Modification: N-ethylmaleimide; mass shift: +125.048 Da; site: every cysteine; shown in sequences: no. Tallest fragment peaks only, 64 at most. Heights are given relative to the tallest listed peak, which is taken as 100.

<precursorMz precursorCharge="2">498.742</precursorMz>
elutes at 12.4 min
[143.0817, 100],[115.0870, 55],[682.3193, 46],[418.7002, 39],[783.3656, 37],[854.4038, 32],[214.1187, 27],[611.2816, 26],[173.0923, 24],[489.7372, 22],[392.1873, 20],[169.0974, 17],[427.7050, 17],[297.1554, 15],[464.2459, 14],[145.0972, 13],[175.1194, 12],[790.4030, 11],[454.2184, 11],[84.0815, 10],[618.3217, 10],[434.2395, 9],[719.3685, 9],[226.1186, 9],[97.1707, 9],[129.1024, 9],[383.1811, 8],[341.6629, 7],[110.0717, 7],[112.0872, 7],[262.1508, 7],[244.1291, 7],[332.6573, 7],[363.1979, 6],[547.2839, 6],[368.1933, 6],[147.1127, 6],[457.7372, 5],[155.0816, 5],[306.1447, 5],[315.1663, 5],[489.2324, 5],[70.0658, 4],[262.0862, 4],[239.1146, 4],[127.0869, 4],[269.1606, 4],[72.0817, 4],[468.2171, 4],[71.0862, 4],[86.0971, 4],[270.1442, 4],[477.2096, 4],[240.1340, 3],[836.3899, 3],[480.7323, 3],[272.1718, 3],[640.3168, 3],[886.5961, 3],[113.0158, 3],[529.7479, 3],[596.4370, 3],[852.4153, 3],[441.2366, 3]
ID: AAATAM(ox)TTSR (almost certain)
Molecular formula: C38H69N13O16S
Calculated mass: 995.4706 Da
Explained intensity: 81%
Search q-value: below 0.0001
From protein: Precocious dissociation of sisters 5, isoform A (pds5, A1Z8S6)
Peak assignments: 112.0872 R-NH3 immonium | 115.0870 a2 | 143.0817 b2 | 145.0972 int AT-CO | 155.0816 int AT-H2O | 173.0923 int AT | 175.1194 y1 | 214.1187 b3 | 226.1186 int AAT-H2O | 244.1291 int AAT | 262.1508 y2 | 297.1554 b4-H2O | 306.1447 y5++ | 315.1663 b4 | 332.6573 y6-H2O++ | 341.6629 y6++ | 363.1979 y3 | 368.1933 b5-H2O | 383.1811 y7-H2O++ | 392.1873 y7++ | 418.7002 y8-H2O++ | 427.7050 y8++ | 454.2184 y9-H2O++ | 464.2459 y4 | 489.7372 parent-H2O++ | 547.2839 y5-CH4SO | 611.2816 y5 | 618.3217 y6-CH4SO | 682.3193 y6 | 719.3685 y7-CH4SO | 783.3656 y7 | 790.4030 y8-CH4SO | 836.3899 y8-H2O | 854.4038 y8

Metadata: The sample derives from Drosophila melanogaster. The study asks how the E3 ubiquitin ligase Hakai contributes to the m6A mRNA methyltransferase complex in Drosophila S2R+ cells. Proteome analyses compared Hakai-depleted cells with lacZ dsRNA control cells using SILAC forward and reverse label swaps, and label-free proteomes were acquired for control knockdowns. Conditions of this sample: strain: S2R+; material: cells; genotype: control knockdown (lacZ dsRNA). The sample was digested using trypsin. The peptide ions were fragmented by HCD; the mass spectrometer was Q Exactive Plus.